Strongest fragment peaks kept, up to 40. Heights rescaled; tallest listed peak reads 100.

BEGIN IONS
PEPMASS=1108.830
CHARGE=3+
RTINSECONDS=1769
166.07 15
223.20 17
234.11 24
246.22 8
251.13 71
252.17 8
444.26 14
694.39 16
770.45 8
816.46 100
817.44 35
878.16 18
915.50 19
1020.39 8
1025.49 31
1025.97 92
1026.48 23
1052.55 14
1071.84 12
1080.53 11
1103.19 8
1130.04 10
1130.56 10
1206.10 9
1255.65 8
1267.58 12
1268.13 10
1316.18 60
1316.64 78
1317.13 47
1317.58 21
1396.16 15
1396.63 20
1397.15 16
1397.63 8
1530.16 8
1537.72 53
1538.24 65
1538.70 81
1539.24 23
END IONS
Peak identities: {"246.22": "y2 +AR", "816.46": "y7", "915.50": "y8 +V", "1052.55": "y9 +H", "770.45": "y13^2", "1267.58": "y22^2", "1316.18": "y23^2 +P", "878.16": "y23^3", "1396.16": "y24^2 +C[+57.0215]", "1537.72": "y27^2 +PSV", "1025.49": "y27^3", "251.13": "b2 +LH", "694.39": "b6", "223.20": "a2", "1080.53": "y19^2 or b19^2", "1103.19": "p-H2O^3", "817.44": "y7 isotope"}
Shortlist:
1) LHPSVC[+57.0215]PPYNADFDGDEMNLHVPQSEEAR	high
Mods: carbamidomethylation on C6 | Calculated monoisotopic mass: 3323.4612 Da | Backbone bonds with an ion: 9 of 28 | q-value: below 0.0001 | Protein: Multifunctional fusion protein (rpo1C, A9A460) | Species: Nitrosopumilus maritimus | Observed mass: 3323.468 Da | Order not shown by the fragments: L1-H2, P3-V5, P8-D16, E17-L20, P23-E27, A28-R29

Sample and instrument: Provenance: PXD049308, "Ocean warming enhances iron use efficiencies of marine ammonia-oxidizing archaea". The sample originates from Nitrosopumilus maritimus SCM1. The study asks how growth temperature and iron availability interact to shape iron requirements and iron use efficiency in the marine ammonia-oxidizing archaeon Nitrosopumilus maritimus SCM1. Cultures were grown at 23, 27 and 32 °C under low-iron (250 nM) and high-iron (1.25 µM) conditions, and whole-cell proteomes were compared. Sample conditions: strain: SCM1; material: whole cells; medium: trace metal clean medium with 1 mM ammonia. Protein digestion was performed with trypsin. The instrument used was Orbitrap Fusion. MS2 resolution: low (0.5 m/z tolerance).